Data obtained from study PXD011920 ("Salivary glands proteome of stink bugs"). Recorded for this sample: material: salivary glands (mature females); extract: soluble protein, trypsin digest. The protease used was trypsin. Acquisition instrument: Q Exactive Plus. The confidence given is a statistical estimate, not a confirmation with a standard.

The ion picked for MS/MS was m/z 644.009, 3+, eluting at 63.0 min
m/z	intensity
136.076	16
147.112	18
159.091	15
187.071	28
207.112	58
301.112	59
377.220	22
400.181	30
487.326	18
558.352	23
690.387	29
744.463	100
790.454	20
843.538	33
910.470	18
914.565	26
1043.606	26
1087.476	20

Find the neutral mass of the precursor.
1929.005 Da, where the mass equals 3 times (m/z − 1.00728).

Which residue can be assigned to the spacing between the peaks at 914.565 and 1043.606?
The interval measures 129.041 and matches glutamate (E), residue mass 129.043.

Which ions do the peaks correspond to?
147.112 y(1) +K
487.326 y(5)
558.352 y(6) +A
744.463 y(8) +VS
843.538 y(9) +V
914.565 y(10) +A
1043.606 y(11) +E
187.071 b(2) +GE
301.112 b(3) +N
400.181 b(4) +V
1087.476 b(11)

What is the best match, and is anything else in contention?
GENVATSEVEAVVSAVAGLK [confident, 99%]